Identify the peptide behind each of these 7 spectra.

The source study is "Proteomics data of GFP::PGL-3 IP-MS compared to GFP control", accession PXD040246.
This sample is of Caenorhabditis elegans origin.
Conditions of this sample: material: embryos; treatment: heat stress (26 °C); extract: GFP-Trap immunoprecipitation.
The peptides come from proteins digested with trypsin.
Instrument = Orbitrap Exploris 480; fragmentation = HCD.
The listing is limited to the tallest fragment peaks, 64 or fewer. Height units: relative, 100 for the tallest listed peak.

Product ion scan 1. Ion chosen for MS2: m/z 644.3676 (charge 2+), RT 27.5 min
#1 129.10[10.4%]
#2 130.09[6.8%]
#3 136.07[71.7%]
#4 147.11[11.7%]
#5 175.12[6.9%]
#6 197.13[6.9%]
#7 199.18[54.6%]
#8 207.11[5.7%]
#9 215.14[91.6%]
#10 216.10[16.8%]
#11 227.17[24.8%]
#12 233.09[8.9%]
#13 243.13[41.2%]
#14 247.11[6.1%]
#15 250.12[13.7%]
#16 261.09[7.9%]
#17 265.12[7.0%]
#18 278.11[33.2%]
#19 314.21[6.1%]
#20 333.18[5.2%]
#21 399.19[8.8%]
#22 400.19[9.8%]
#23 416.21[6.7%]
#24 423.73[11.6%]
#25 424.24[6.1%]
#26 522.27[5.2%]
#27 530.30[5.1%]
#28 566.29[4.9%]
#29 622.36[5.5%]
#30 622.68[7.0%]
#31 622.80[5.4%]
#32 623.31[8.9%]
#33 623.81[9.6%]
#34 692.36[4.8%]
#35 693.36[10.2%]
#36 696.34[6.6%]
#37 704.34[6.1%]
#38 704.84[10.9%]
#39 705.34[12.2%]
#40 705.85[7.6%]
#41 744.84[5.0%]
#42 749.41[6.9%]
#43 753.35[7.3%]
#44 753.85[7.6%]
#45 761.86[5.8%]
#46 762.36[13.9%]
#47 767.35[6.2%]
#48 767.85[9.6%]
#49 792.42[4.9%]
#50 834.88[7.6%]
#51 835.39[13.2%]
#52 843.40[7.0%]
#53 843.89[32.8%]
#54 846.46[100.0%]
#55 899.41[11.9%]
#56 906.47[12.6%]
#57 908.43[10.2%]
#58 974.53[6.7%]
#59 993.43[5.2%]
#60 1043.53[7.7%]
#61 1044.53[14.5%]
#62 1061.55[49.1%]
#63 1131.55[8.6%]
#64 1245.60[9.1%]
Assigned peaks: 175.12 -> y1 +R | 749.41 -> y7 | 846.46 -> y8 +P | 423.73 -> y8++ | 974.53 -> y9 +Q | 1061.55 -> y10 +S | 227.17 -> b2 +II | 314.21 -> b3 +S | 1044.53 -> y10-NH3 | 199.18 -> a2
Ranking:
1. IISQPTSSSIVR, 90%
Organism: Caenorhabditis elegans

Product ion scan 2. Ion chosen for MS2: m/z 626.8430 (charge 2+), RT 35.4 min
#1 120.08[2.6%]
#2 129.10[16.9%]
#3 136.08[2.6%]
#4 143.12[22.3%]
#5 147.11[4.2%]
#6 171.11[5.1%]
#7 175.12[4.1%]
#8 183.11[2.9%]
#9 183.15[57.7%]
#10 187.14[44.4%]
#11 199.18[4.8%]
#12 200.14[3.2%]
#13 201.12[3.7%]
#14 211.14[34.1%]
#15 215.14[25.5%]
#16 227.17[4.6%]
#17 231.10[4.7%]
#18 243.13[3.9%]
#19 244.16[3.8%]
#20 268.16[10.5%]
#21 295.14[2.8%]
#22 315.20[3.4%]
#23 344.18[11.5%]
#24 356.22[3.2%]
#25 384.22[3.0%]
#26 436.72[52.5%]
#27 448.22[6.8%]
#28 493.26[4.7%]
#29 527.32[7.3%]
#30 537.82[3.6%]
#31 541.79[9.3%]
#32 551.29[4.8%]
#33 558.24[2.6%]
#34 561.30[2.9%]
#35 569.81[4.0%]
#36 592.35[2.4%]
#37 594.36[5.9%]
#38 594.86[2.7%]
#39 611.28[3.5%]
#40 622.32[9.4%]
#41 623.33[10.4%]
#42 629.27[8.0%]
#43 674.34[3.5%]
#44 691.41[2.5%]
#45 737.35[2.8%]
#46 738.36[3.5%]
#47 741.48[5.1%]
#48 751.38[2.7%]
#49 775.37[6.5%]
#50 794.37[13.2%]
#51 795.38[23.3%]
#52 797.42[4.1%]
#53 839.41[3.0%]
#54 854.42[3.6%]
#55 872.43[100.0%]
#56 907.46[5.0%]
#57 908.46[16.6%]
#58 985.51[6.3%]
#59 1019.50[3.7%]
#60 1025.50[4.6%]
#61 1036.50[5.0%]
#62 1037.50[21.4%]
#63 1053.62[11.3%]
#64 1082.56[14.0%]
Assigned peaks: 147.11 -> y1 +K | 244.16 -> y2 +P | 315.20 -> y3 +A | 674.34 -> y6 +ETE | 775.37 -> y7 +T | 872.43 -> y8 +P | 436.72 -> y8++ | 985.51 -> y9 +L | 493.26 -> y9++ | 1082.56 -> y10 +P | 541.79 -> y10++ | 171.11 -> b2 +GI | 268.16 -> b3 +P | 129.10 -> y1-H2O | 854.42 -> y8-H2O | 143.12 -> a2 | 558.24 -> PTETE internal | 629.27 -> PTETEA internal
Ranking:
1. GIPLPTETEAPK, 99%
Organism: Caenorhabditis elegans

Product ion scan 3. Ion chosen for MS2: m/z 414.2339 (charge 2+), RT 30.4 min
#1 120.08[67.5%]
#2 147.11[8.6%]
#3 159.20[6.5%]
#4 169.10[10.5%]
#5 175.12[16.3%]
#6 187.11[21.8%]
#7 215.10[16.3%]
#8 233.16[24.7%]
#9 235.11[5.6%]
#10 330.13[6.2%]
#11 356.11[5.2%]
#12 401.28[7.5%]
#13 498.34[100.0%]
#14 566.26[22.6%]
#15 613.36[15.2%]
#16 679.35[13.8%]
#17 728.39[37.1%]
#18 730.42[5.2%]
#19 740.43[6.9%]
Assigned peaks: 175.12 -> y1 +R | 401.28 -> y3 +LL | 498.34 -> y4 +P | 613.36 -> y5 +D | 728.39 -> y6 +D | 215.10 -> b2 +VD | 330.13 -> b3 +D | 187.11 -> a2
Ranking:
1. VDDPLLR, 99%
Organism: Caenorhabditis elegans

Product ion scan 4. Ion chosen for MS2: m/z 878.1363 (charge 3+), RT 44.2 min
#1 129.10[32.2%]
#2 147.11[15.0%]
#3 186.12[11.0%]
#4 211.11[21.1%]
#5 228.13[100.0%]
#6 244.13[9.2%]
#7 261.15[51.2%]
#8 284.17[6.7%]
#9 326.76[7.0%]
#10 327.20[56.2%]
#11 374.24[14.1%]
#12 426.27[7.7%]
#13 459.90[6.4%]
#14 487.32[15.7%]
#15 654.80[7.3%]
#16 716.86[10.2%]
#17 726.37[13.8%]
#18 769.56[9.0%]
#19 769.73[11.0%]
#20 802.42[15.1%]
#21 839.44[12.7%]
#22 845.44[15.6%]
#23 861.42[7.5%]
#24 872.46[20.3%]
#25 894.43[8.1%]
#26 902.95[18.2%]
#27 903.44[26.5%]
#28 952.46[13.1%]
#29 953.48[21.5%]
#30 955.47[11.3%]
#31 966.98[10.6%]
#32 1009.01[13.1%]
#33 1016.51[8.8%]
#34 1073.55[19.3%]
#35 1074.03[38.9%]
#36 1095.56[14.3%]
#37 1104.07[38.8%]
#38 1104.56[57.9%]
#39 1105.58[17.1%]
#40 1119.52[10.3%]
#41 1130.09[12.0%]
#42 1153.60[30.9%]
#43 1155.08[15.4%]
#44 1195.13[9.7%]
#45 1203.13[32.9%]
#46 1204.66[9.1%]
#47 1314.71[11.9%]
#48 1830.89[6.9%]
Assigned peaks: 147.11 -> y1 +K | 261.15 -> y2 +N | 374.24 -> y3 +I | 487.32 -> y4 +L | 1314.71 -> y11 | 726.37 -> y12++ +H | 1104.07 -> y19++ | 1153.60 -> y20++ +V | 1203.13 -> y21++ +V | 802.42 -> y21+++ | 228.13 -> b2 +VQ | 327.20 -> b3 +V | 426.27 -> b4 +V | 845.44 -> b15++ | 902.95 -> b16++ +D | 952.46 -> b17++ +V | 1009.01 -> b18++ +L | 1073.55 -> b19++ +E | 1130.09 -> b20++ +L | 129.10 -> y1-H2O | 244.13 -> y2-NH3 | 1095.56 -> y19-NH3++ | 211.11 -> b2-NH3 | 894.43 -> b16-NH3++ | 872.46 -> prec-NH3+++ | 903.44 -> b16++ isotope
Ranking:
1. VQVVGLKEEQAHNEQDVLELINK, 99%
Organism: Caenorhabditis elegans

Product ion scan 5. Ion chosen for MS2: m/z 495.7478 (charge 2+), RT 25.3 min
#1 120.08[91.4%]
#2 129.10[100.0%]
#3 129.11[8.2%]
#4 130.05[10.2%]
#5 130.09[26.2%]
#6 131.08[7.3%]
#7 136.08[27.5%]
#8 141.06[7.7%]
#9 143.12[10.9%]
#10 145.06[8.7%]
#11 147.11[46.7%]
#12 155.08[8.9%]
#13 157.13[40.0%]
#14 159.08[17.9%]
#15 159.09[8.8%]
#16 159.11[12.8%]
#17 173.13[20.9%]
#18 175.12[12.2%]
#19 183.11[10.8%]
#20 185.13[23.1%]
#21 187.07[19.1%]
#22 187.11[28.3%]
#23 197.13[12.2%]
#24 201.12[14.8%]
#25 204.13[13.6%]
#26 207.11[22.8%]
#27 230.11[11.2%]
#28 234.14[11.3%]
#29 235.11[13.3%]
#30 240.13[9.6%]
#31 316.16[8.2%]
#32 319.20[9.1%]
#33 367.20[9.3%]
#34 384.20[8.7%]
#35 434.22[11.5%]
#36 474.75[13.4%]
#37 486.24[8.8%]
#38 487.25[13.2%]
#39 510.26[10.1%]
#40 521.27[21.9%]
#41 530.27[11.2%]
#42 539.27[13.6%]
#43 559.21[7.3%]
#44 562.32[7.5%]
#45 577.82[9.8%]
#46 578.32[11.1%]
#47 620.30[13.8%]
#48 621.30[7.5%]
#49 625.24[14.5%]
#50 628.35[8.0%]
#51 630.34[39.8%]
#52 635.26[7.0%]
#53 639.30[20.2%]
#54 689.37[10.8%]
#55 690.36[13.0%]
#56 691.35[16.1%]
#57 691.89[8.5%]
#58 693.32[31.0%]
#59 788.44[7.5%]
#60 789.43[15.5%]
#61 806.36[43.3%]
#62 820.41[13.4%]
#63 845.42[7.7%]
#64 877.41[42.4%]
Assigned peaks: 147.11 -> y1 +K | 319.20 -> y3 +AT | 434.22 -> y4 +D | 620.30 -> y5 +W | 806.36 -> y7 +DA | 877.41 -> y8 +A | 185.13 -> b2 +IA | 129.10 -> y1-H2O | 130.09 -> y1-NH3 | 157.13 -> a2 | 159.09 -> immonium W
Ranking:
1. IADAWDATK, 99%
Organism: Caenorhabditis elegans

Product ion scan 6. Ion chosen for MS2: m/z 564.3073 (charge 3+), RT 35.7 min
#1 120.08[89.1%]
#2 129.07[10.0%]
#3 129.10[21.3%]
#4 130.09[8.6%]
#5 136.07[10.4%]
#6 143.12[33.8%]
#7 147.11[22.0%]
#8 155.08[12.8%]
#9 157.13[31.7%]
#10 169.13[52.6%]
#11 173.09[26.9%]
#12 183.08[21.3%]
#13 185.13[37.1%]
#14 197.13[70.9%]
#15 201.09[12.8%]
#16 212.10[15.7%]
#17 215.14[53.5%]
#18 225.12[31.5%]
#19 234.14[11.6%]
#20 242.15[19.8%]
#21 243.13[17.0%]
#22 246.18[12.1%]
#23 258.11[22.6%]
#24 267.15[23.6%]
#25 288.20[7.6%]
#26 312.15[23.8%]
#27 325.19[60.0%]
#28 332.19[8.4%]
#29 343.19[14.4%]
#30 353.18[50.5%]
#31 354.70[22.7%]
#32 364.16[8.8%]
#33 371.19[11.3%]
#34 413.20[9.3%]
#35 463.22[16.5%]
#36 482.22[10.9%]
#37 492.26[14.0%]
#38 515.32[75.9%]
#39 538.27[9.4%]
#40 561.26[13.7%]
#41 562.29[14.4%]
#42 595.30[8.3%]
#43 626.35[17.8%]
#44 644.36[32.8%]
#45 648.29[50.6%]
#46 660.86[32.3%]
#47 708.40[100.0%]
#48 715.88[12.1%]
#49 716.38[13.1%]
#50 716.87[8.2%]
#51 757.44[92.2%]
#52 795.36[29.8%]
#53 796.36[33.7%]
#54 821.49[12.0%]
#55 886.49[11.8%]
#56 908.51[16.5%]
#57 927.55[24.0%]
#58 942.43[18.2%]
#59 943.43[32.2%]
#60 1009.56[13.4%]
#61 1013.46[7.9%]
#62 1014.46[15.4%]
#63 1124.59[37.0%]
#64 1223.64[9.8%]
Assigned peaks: 147.11 -> y1 +K | 246.18 -> y2 +V | 708.40 -> y6 | 354.70 -> y6++ | 821.49 -> y7 +L | 908.51 -> y8 +S | 1009.56 -> y9 +T | 1124.59 -> y10 +D | 1223.64 -> y11 +V | 660.86 -> y12++ +P | 243.13 -> b2 +EL | 371.19 -> b3 +Q | 129.10 -> y1-H2O | 130.09 -> y1-NH3 | 715.88 -> y13-H2O++ | 716.38 -> y13-NH3++ | 225.12 -> b2-H2O | 353.18 -> b3-H2O | 215.14 -> a2 | 343.19 -> a3 | 312.15 -> PVD internal | 325.19 -> QPV internal | 364.16 -> PEH internal | 413.20 -> PVDT internal
Ranking:
1. ELQPVDTSLPEHVVK, 99%
Organism: Caenorhabditis elegans

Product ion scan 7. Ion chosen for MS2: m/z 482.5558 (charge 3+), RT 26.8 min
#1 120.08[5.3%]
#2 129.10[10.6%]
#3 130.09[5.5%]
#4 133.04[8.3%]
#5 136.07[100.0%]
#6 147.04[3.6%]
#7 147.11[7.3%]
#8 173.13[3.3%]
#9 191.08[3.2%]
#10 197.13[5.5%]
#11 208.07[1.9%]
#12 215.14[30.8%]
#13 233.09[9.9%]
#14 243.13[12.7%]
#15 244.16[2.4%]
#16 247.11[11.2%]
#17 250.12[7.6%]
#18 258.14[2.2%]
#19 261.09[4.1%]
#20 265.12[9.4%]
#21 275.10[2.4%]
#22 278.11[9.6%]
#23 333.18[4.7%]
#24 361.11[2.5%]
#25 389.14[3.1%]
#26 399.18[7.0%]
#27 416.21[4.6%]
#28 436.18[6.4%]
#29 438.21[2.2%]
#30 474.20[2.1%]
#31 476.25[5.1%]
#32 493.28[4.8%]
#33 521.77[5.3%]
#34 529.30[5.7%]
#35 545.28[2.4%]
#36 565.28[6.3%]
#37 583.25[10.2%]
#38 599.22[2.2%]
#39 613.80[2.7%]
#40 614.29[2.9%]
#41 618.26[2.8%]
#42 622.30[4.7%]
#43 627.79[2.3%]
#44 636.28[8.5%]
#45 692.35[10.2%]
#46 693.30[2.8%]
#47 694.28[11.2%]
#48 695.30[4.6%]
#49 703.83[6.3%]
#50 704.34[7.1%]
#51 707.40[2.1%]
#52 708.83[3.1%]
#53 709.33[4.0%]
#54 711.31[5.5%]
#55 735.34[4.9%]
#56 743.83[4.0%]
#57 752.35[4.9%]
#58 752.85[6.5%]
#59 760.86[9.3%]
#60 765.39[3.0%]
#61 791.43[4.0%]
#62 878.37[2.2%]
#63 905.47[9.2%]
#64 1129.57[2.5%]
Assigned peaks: 147.11 -> y1 +K | 436.18 -> y3 +C(+57.02)E | 583.25 -> y4 +F | 711.31 -> y5 +Q | 476.25 -> b4 | 636.28 -> b5 +C(+57.02) | 735.34 -> b6 +V | 129.10 -> y1-H2O | 130.09 -> y1-NH3 | 258.14 -> y2-H2O | 693.30 -> y5-H2O | 694.28 -> y5-NH3 | 618.26 -> b5-H2O | 120.08 -> immonium F | 133.04 -> immonium C(cam)
Ranking:
1. KFAEC(+57.02)VQFC(+57.02)EK, 99%
Organism: Caenorhabditis elegans